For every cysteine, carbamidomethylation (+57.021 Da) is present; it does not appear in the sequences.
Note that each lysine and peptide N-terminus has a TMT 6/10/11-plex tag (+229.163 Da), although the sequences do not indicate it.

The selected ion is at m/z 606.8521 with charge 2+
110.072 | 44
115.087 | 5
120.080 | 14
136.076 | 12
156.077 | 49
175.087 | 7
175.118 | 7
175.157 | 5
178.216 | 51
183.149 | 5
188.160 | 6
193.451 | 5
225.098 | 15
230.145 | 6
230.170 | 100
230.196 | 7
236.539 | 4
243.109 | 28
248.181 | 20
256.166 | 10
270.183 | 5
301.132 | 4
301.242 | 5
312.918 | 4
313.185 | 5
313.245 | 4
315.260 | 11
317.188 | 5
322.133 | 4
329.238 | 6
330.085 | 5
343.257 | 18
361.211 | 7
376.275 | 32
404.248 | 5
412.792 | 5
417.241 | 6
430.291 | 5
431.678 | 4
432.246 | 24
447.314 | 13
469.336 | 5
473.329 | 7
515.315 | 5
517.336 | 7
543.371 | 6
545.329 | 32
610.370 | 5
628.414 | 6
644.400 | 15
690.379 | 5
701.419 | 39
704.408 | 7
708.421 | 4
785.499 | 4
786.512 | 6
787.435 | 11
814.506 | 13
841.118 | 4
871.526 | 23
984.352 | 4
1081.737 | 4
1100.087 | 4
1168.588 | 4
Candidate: MALVGLGVSH
Conf.: very high
PTMs: only the fixed ones
Chemical formula: C51[13C]4H94N13[15N]O14S
Source protein: Cytochrome b-c1 complex subunit 2, mitochondrial (Uqcrc2, Q9DB77)
Taxon: Mus musculus
Neutral mass: 1211.690 Da
Cleavage: one end was not made by the enzyme
Stretches of unproven order: none
Fragment ions:
110.07: immonium H
156.08: y1
225.10: y2-H2O
230.17: tag ion
243.11: y2
270.18: int(LVG)
361.21: b1
404.25: a2
432.25: b2
517.34: a3
545.33: b3
644.40: b4
701.42: b5
786.51: a6
814.51: b6
871.53: b7

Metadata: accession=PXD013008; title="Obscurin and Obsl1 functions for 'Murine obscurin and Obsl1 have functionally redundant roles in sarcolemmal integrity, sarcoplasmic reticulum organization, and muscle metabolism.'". Sample from Mus musculus. Experimental condition: run type: fraction series; material: soleus muscle. Proteins were cut into peptides with trypsin. Acquisition: HCD on LTQ Orbitrap Elite.